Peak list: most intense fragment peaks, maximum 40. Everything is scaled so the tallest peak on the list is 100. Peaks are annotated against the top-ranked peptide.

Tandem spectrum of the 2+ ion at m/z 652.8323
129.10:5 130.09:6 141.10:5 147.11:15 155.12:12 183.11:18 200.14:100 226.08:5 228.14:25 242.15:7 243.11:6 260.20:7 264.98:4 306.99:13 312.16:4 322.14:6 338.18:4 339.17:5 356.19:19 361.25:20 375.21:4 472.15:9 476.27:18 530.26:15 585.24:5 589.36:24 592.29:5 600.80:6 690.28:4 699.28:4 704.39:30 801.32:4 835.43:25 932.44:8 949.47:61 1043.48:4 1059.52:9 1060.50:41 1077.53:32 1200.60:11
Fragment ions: a2 = 200.14, y8 = 949.47, y9-NH3 = 1060.50, y9 = 1077.53, y6 = 704.39, b2 = 228.14, y7 = 835.43, y5 = 589.36, y3 = 361.25, b3 = 356.19, y4 = 476.27, y9-H2O²⁺ = 530.26, y1 = 147.11, y9-H2O = 1059.52, y8-NH3 = 932.44, y2 = 260.20, internal LQ = 242.15, y1-NH3 = 130.09, internal QN = 243.11, b3-NH3 = 339.17, y1-H2O = 129.10, b6-NH3 = 699.28, b3-H2O = 338.18
Possible peptides:
#1 NLQNMDLDTIK - very strong, 99%
Explained intensity: 81%
Bond coverage: 9 of 10
Source protein: Complexin-4 (CPLX4, Q7Z7G2)
Location: 129-139
Species: Homo sapiens
Precursor neutral mass: 1303.650 Da

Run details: Source organism: Homo sapiens. Peptides were fragmented with HCD.